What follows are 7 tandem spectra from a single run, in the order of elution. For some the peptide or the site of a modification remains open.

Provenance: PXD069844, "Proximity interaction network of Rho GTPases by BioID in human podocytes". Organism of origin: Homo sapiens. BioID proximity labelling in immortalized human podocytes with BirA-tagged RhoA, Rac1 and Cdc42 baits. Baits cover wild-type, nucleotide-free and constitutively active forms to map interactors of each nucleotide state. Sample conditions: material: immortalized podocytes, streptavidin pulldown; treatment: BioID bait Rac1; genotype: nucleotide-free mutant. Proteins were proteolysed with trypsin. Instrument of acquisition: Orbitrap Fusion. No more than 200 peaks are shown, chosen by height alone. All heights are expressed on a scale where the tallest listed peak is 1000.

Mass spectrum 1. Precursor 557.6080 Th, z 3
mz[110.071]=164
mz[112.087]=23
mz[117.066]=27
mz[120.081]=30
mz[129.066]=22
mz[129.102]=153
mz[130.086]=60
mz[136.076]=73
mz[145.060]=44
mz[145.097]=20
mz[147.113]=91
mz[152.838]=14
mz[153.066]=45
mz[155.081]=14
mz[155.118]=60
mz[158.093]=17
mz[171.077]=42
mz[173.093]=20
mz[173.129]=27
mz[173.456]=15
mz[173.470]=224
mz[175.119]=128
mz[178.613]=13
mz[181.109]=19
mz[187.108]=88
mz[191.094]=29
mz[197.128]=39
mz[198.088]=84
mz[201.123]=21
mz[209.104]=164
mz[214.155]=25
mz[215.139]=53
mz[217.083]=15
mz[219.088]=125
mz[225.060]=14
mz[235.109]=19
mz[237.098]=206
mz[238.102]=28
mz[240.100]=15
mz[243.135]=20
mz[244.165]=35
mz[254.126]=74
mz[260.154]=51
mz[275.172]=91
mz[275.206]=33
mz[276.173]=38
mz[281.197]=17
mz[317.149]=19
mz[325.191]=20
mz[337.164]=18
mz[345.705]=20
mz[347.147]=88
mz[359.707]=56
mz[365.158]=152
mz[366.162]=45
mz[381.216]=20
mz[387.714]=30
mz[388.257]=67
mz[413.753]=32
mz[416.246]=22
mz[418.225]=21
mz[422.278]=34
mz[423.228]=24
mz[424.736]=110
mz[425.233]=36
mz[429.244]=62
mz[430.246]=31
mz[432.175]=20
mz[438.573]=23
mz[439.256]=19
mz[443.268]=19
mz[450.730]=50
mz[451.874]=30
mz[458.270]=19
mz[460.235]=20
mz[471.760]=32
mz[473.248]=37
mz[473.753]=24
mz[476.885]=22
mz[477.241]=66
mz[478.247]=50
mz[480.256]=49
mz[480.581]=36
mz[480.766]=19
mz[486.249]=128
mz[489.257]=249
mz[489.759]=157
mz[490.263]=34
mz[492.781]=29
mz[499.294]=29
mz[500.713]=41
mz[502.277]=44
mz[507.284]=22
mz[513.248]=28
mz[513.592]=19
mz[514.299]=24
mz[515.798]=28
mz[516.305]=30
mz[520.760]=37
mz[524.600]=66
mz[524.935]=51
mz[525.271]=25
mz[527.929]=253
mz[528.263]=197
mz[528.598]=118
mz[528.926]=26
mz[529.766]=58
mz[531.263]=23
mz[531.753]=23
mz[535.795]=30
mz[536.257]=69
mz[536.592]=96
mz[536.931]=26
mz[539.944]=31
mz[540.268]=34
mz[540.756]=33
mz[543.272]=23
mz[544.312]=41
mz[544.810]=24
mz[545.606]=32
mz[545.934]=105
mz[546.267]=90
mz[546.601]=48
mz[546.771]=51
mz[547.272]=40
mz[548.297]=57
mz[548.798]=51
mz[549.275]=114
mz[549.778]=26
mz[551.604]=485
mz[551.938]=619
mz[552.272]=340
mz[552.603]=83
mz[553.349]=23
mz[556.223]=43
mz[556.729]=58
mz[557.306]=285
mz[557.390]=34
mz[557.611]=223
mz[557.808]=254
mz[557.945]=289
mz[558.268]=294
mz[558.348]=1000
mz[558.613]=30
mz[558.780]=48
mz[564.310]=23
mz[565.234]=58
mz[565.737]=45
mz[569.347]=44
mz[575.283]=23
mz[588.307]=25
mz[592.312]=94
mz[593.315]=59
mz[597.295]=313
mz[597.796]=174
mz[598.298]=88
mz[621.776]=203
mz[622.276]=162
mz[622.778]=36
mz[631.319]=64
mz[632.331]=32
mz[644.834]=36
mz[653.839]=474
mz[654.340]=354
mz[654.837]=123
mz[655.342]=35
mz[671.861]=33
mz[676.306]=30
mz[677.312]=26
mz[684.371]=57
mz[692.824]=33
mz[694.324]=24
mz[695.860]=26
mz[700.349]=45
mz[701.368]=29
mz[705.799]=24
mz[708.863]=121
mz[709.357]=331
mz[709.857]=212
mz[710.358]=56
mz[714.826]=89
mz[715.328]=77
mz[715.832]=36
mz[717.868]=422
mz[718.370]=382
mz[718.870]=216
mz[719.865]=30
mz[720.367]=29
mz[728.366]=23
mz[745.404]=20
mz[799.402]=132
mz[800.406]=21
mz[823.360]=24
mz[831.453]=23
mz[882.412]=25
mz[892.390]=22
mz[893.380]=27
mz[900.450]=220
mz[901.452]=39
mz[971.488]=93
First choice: (fo)-AHQITDESLESTRR
Reliability: 80%
Competing matches: something else [20%]
Peak labels:
175.119,y1
260.154,y4 2+
381.216,y6 2+
424.736,y7 2+
489.257,y8 2+
597.295,y10 2+
653.839,y11 2+
717.868,y12 2+
524.600,y13 3+
237.098,b2
365.158,b3
694.324,b6
823.360,b7
158.093,y1-NH3
502.277,y4-NH3
631.319,y5-NH3
480.256,y8-H2O 2+
644.834,y11-H2O 2+
708.863,y12-H2O 2+
709.357,y12-NH3 2+
219.088,b2-H2O
347.147,b3-H2O
460.235,b4-H2O
676.306,b6-H2O
892.390,b8-H2O
893.380,b8-NH3
209.104,a2
337.164,a3
551.604,parent-H2O 3+
551.938,parent-NH3 3+
557.611,parent 3+
173.129,internal SL-CO
197.128,internal IT-H2O
201.123,internal SL
215.139,internal IT
217.083,internal TD
243.135,internal LE
110.071,immonium H
112.087,immonium R-NH3
238.102,b2 13C
366.162,b3 13C
425.233,y7 2+ 13C
489.759,y8 2+ 13C
490.263,y8 2+ 13C2
524.935,y13 3+ 13C
525.271,y13 3+ 13C2
552.272,parent-NH3 3+ 13C
552.603,parent-NH3 3+ 13C2
557.945,parent 3+ 13C
597.796,y10 2+ 13C
598.298,y10 2+ 13C2
654.340,y11 2+ 13C
654.837,y11 2+ 13C2
655.342,y11 2+ 13C3
677.312,b6-H2O 13C
709.857,y12-NH3 2+ 13C
710.358,y12-NH3 2+ 13C2
718.370,y12 2+ 13C
718.870,y12 2+ 13C2

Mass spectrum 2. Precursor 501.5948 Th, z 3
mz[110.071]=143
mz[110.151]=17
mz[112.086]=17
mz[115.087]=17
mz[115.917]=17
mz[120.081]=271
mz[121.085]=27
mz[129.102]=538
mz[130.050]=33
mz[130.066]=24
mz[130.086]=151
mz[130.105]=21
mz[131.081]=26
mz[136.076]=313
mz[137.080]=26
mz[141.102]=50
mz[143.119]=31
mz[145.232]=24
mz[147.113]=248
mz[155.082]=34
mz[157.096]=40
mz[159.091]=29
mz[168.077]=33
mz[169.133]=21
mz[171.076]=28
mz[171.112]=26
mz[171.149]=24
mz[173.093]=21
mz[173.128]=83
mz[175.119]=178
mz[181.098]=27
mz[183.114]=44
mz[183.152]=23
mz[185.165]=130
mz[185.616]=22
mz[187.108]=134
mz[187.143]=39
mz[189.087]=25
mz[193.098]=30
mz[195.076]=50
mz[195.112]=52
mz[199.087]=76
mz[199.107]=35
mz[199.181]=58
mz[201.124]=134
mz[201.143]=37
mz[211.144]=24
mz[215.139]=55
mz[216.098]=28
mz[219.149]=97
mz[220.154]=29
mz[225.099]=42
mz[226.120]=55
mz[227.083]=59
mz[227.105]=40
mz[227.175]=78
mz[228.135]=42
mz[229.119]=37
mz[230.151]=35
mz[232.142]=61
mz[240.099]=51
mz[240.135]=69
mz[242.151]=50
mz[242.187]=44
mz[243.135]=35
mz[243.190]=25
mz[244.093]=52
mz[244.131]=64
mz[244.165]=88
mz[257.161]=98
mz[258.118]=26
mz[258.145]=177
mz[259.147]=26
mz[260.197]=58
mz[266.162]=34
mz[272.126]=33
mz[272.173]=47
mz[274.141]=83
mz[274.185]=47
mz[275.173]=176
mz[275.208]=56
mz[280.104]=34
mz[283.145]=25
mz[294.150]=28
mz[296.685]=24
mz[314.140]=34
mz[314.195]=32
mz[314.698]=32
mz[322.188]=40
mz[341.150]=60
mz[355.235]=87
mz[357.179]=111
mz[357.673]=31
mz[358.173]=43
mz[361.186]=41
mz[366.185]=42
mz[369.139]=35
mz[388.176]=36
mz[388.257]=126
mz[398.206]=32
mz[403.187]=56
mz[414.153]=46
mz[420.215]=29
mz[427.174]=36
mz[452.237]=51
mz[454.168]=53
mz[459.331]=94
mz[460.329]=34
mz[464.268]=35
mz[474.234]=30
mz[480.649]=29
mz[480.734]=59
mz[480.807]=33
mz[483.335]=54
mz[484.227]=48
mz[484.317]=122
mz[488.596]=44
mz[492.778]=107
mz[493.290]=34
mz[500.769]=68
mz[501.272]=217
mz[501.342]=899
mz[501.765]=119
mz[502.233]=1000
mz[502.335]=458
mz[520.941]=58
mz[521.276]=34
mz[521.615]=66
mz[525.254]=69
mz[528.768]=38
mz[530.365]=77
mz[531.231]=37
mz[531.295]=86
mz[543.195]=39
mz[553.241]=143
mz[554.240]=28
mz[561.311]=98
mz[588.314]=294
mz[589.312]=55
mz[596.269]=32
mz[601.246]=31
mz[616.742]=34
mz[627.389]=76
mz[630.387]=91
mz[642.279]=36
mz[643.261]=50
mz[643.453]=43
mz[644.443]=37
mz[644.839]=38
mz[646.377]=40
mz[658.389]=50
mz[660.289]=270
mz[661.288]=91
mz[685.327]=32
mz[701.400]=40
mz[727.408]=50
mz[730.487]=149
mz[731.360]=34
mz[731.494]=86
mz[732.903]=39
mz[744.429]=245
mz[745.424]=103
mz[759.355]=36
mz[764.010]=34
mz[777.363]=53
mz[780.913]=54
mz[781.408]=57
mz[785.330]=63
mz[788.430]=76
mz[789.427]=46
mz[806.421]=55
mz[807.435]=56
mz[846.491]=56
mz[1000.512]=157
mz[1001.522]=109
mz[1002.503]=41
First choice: SK(cm)EQEVNELLQK
Reliability: 75%
Competing matches: something else [25%]
Peak labels:
147.113,y1
275.173,y2
388.257,y3
630.387,y5
744.429,y6
274.141,b2
403.187,b3
660.289,b5
759.355,b6
129.102,y1-H2O
130.086,y1-NH3
257.161,y2-H2O
258.145,y2-NH3
483.335,y4-H2O
484.317,y4-NH3
727.408,y6-NH3
642.279,b5-H2O
643.261,b5-NH3
731.360,a6
355.235,internal LLQ
357.179,internal QEV
259.147,y2-NH3 13C
661.288,b5 13C

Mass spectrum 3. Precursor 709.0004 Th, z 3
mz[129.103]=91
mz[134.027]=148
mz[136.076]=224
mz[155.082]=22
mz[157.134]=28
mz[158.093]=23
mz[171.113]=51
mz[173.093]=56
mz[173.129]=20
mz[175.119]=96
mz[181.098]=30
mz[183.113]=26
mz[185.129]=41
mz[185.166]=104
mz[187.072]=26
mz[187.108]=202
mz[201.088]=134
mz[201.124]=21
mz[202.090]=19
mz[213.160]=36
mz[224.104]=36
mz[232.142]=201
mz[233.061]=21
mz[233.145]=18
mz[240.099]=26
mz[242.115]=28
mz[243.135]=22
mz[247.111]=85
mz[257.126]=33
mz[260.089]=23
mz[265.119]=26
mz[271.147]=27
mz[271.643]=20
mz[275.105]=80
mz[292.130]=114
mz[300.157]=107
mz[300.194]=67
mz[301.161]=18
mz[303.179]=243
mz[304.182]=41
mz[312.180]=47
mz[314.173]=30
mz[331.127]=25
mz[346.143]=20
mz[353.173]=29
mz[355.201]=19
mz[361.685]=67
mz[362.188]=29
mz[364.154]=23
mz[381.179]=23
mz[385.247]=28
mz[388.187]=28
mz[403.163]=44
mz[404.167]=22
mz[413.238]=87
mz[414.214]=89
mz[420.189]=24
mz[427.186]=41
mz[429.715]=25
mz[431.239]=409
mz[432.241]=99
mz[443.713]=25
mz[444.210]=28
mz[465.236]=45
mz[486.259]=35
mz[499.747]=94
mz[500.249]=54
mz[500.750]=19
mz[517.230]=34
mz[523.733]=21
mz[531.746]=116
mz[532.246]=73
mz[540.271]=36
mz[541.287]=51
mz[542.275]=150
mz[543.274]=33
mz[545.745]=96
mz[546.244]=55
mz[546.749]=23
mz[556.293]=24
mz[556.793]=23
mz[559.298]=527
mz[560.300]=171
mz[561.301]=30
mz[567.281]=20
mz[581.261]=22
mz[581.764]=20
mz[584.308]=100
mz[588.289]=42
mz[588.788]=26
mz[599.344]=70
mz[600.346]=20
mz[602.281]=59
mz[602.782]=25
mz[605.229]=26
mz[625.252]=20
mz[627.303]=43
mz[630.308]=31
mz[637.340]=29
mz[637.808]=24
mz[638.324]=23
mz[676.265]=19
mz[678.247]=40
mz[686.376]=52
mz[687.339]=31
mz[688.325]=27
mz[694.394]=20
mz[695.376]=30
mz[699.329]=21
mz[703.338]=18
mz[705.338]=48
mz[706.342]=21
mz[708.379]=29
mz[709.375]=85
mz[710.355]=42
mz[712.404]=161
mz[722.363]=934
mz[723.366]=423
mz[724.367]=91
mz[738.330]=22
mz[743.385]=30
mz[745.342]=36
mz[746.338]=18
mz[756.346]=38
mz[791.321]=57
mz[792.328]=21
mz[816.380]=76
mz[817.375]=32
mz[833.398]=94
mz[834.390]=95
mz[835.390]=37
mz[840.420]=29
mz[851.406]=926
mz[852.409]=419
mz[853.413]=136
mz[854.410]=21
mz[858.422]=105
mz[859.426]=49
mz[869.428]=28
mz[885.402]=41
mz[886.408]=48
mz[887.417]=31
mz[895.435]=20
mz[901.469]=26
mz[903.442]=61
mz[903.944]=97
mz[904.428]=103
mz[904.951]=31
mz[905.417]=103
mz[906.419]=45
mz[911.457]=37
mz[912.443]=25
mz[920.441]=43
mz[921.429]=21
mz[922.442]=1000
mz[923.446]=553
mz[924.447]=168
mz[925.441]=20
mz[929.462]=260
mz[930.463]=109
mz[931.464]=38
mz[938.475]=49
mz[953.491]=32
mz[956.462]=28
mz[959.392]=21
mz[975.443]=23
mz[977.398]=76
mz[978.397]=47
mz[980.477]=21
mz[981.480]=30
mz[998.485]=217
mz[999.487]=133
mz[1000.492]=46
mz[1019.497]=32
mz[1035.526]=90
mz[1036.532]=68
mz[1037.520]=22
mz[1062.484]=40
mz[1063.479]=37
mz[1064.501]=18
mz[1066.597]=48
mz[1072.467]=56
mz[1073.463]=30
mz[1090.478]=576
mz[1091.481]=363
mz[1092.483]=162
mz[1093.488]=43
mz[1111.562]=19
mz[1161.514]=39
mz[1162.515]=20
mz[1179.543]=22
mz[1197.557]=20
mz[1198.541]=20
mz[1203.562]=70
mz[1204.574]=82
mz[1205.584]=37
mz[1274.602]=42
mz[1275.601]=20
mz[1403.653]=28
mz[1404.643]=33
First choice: IGELK(cm)SGDAC(cm)IAEYQQAGR
Reliability: 75%
Competing matches: something else [25%]
Peak labels:
175.119,y1
232.142,y2
303.179,y3
431.239,y4
559.298,y5
722.363,y6
361.685,y6 2+
851.406,y7
922.442,y8
1035.526,y9
171.113,b2
300.157,b3
413.238,b4
599.344,b5
686.376,b6
858.422,b8
429.715,b8 2+
929.462,b9
465.236,b9 2+
1090.478,b10
545.745,b10 2+
1203.562,b11
602.281,b11 2+
1274.602,b12
637.808,b12 2+
1403.653,b13
158.093,y1-NH3
414.214,y4-NH3
542.275,y5-NH3
705.338,y6-NH3
353.173,y6-NH3 2+
833.398,y7-H2O
904.428,y8-H2O
905.417,y8-NH3
840.420,b8-H2O
911.457,b9-H2O
912.443,b9-NH3
1072.467,b10-H2O
385.247,a4
901.469,a9
1062.484,a10
157.134,internal IA-CO
173.093,internal AE-CO
185.129,internal IA
187.072,internal GE
201.088,internal AE
233.061,internal AC(cm)
243.135,internal EL
247.111,internal C(cm)I-CO
257.126,internal QQ
260.089,internal SGD
275.105,internal C(cm)I
292.130,internal YQ
300.194,internal LK(cm)
314.173,internal IAE
331.127,internal SGDA
346.143,internal AC(cm)I
364.154,internal AEY
420.189,internal YQQ
486.259,internal GELK(cm)
136.076,immonium Y
202.090,internal AE 13C
233.145,y2 13C
301.161,b3 13C
304.182,y3 13C
362.188,y6 2+ 13C
432.241,y4 13C
543.274,y5-NH3 13C
546.244,b10 2+ 13C
546.749,b10 2+ 13C2
560.300,y5 13C
561.301,y5 13C2
600.346,b5 13C
602.782,b11 2+ 13C
706.342,y6-NH3 13C
723.366,y6 13C
724.367,y6 13C2
852.409,y7 13C
853.413,y7 13C2
854.410,y7 13C3
859.426,b8 13C
906.419,y8-NH3 13C
923.446,y8 13C
924.447,y8 13C2
930.463,b9 13C
931.464,b9 13C2
1036.532,y9 13C
1063.479,a10 13C
1073.463,b10-H2O 13C
1091.481,b10 13C
1092.483,b10 13C2
1093.488,b10 13C3
1204.574,b11 13C
1205.584,b11 13C2
1275.601,b12 13C

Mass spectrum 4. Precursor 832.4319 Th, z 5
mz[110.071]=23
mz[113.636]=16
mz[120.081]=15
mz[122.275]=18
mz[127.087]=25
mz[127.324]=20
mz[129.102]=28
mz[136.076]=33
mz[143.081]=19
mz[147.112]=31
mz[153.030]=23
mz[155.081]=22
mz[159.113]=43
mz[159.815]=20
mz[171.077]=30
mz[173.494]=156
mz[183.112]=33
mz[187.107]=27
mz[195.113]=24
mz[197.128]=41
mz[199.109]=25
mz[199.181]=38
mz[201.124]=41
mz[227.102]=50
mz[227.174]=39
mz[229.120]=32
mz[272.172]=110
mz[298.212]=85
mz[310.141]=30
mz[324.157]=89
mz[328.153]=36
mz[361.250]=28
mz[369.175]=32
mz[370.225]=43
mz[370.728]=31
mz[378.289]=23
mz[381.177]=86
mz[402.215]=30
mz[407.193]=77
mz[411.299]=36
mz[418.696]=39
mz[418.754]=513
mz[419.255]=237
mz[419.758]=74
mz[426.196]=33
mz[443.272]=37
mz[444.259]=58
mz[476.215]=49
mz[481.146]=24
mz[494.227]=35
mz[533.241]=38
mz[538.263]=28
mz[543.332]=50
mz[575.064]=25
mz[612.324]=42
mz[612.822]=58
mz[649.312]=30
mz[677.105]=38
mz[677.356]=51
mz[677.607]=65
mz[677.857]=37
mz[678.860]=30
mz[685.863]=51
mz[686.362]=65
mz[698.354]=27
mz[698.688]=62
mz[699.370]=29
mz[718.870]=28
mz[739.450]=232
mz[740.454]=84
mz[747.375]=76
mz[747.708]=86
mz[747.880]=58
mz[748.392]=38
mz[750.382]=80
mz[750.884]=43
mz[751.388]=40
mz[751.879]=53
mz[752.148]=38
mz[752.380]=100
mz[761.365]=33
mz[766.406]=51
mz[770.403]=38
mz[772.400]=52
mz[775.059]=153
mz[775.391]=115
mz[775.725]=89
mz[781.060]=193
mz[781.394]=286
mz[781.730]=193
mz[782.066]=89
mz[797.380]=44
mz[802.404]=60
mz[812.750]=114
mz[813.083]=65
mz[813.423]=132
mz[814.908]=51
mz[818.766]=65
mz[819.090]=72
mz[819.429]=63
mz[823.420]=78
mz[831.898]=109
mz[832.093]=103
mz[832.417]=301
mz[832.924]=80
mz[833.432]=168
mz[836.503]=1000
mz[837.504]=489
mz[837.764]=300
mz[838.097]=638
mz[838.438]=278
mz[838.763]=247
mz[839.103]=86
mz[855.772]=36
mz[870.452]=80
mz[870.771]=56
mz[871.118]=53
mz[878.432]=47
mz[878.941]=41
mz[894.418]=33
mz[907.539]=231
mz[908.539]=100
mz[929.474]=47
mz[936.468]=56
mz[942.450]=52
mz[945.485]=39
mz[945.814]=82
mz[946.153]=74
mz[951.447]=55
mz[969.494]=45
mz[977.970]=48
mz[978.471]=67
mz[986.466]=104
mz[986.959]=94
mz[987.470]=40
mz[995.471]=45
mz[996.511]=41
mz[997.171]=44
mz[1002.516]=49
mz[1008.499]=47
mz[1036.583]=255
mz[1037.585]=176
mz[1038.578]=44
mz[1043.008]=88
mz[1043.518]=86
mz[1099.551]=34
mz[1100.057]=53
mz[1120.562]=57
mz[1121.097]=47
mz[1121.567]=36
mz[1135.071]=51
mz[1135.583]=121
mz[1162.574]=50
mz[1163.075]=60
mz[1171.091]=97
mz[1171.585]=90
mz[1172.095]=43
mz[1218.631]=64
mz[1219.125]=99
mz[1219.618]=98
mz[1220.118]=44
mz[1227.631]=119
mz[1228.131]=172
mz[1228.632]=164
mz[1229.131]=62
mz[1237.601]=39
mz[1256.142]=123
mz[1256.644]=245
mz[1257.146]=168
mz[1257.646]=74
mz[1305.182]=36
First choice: RTGKPLSPEEQFEQQTVHFTIGPPETSVEAPPVVTAPR at M+1
Reliability: 90%
Competing matches: none
Peak labels:
272.172,y2
444.259,y4
543.332,y5
739.450,y7
370.225,y7 2+
836.503,y8
418.754,y8 2+
907.539,y9
1036.583,y10
443.272,b4
612.324,b11 2+
685.863,b12 2+
750.382,b13 2+
878.432,b15 2+
698.354,b18 3+
1120.562,b19 2+
747.375,b19 3+
1171.091,b20 2+
781.060,b20 3+
1227.631,b21 2+
818.766,b21 3+
1256.142,b22 2+
837.764,b22 3+
945.485,b25 3+
766.406,y15-H2O 2+
677.356,b12-NH3 2+
969.494,b17-H2O 2+
1162.574,b20-NH3 2+
1218.631,b21-H2O 2+
127.087,internal GP-CO
155.081,internal GP
159.113,internal SV-CO
183.112,internal LS-H2O
187.107,internal SV
195.113,internal PP
197.128,internal PV
199.109,internal PE-CO
201.124,internal LS
227.102,internal PE
229.120,internal VE
310.141,internal PET-H2O
324.157,internal PPE
328.153,internal PET
381.177,internal GPPE
533.241,internal QFEQ
110.071,immonium H
120.081,immonium F
370.728,y7 2+ 13C
419.255,y8 2+ 13C
419.758,y8 2+ 13C2
612.822,b11 2+ 13C
677.857,b12-NH3 2+ 13C
686.362,b12 2+ 13C
698.688,b18 3+ 13C
740.454,y7 13C
747.708,b19 3+ 13C
750.884,b13 2+ 13C
751.388,b13 2+ 13C2
781.394,b20 3+ 13C
781.730,b20 3+ 13C2
782.066,b20 3+ 13C3
837.504,y8 13C
838.097,b22 3+ 13C
838.438,b22 3+ 13C2
878.941,b15 2+ 13C
908.539,y9 13C
945.814,b25 3+ 13C
946.153,b25 3+ 13C2
1037.585,y10 13C
1163.075,b20-NH3 2+ 13C
1171.585,b20 2+ 13C
1172.095,b20 2+ 13C2
1219.125,b21-H2O 2+ 13C
1219.618,b21-H2O 2+ 13C2
1220.118,b21-H2O 2+ 13C3
1228.131,b21 2+ 13C
1228.632,b21 2+ 13C2
1229.131,b21 2+ 13C3
1256.644,b22 2+ 13C
1257.146,b22 2+ 13C2
1257.646,b22 2+ 13C3

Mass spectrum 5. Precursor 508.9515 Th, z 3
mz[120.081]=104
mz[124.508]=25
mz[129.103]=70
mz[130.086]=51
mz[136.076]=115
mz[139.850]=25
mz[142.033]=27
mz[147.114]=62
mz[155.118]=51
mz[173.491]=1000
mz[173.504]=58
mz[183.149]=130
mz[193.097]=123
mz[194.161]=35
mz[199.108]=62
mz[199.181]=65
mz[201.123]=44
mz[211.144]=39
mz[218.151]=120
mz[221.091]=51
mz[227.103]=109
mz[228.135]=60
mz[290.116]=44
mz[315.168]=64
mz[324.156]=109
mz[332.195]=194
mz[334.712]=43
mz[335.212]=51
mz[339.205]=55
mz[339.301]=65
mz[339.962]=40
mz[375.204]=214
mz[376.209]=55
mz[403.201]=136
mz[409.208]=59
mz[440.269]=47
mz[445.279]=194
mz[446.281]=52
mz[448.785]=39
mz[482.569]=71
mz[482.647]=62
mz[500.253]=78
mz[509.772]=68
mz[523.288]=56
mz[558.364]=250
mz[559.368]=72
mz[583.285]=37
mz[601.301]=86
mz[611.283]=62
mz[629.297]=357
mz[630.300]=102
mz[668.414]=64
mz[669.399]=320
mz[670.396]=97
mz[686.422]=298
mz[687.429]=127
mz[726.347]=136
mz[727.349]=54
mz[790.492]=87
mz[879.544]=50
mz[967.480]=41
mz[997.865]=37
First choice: GYS(-h2o)LPEPIQLLNAK
Reliability: 60%
Competing matches: GYSLPE(-h2o)PIQLLNAK [25%]; something else [15%]
The peaks do not settle the modification site.
Peak labels (top candidate):
147.114,y1
218.151,y2
332.195,y3
445.279,y4
558.364,y5
686.422,y6
448.785,y8 2+
221.091,b2
290.116,b3
403.201,b4
500.253,b5
629.297,b6
726.347,b7
129.103,y1-H2O
130.086,y1-NH3
201.123,y2-NH3
315.168,y3-NH3
669.399,y6-NH3
879.544,y8-NH3
440.269,y8-NH3 2+
611.283,b6-H2O
193.097,a2
375.204,a4
601.301,a6
183.149,internal LP-CO
199.108,internal PE-CO
211.144,internal LP
227.103,internal PE
228.135,internal LN
324.156,internal PEP
339.205,internal PIQ
409.208,internal S(-h2o)LPE
136.076,immonium Y
376.209,a4 13C
446.281,y4 13C
559.368,y5 13C
630.300,b6 13C
687.429,y6 13C
727.349,b7 13C

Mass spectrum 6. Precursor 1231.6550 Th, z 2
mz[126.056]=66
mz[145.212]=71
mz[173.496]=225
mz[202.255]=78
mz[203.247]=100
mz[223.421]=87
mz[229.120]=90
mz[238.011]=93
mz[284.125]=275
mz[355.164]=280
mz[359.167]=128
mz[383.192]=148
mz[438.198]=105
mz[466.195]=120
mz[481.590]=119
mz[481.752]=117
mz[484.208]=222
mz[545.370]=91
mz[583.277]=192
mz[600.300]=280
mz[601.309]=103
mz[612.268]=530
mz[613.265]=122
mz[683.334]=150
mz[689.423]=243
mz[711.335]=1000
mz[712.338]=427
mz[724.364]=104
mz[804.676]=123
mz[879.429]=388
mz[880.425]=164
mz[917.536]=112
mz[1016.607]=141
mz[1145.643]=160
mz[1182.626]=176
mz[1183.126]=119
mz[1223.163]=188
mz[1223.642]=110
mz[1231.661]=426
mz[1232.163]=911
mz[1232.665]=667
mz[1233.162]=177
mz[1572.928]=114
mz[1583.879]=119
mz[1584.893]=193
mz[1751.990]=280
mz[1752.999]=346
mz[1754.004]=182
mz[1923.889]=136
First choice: VPGEAEQPAPELVEVEVGSTALLK
Reliability: 90%
Competing matches: none
Peak labels:
545.370,y5
689.423,y7
917.536,y9
1016.607,y10
1145.643,y11
1751.990,y17
383.192,b4
583.277,b6
711.335,b7
879.429,b9
1223.163,parent-NH3 2+
1231.661,parent 2+
229.120,internal VE
284.125,internal PGE
355.164,internal EQP
484.208,internal PGEAE
612.268,internal PGEAEQ
712.338,b7 13C
880.425,b9 13C
1232.163,parent 2+ 13C
1232.665,parent 2+ 13C2
1233.162,parent 2+ 13C3
1752.999,y17 13C
1754.004,y17 13C2

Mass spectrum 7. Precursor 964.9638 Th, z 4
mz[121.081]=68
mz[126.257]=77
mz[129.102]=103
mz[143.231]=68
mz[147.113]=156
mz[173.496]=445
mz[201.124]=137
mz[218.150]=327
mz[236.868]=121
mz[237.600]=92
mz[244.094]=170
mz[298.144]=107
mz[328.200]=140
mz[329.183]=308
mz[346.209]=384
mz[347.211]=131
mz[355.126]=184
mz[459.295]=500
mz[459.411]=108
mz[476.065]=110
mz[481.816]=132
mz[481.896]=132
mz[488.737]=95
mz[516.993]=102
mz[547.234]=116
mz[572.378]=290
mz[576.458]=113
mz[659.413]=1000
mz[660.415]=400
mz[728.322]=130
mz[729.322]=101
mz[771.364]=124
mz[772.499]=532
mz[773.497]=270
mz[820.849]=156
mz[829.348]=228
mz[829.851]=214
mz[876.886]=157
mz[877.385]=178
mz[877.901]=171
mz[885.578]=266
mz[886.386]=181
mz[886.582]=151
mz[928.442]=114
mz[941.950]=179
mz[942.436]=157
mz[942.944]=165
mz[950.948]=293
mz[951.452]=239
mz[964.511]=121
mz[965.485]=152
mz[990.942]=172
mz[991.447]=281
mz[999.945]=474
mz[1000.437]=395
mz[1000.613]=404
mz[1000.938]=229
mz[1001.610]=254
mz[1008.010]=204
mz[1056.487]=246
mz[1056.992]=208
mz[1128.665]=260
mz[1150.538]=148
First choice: ENKDRLS(ph)DSTTGADSLLDISSEADQQDLLSLLQAK
Reliability: 30%
Competing matches: ENKDRLSDS(ph)TTGADSLLDISSEADQQDLLSLLQAK [30%]; ENKDRLSDSTTGADS(ph)LLDISSEADQQDLLSLLQAK [10%]; ENKDRLSDST(ph)TGADSLLDISSEADQQDLLSLLQAK [5%]; something else [25%]
The peaks do not settle the modification site.
Peak labels (top candidate):
147.113,y1
218.150,y2
346.209,y3
459.295,y4
572.378,y5
659.413,y6
772.499,y7
885.578,y8
1000.613,y9
1128.665,y10
244.094,b2
728.322,b13 2+
829.348,b15 2+
942.436,b17 2+
999.945,b18 2+
1056.487,b19 2+
991.447,b27 3+
129.102,y1-H2O
201.124,y2-NH3
328.200,y3-H2O
329.183,y3-NH3
876.886,b16-H2O 2+
950.948,b18-H3PO4 2+
990.942,b18-H2O 2+
347.211,y3 13C
660.415,y6 13C
773.497,y7 13C
829.851,b15 2+ 13C
877.385,b16-H2O 2+ 13C
886.582,y8 13C
942.944,b17 2+ 13C
951.452,b18-H3PO4 2+ 13C
1001.610,y9 13C
1056.992,b19 2+ 13C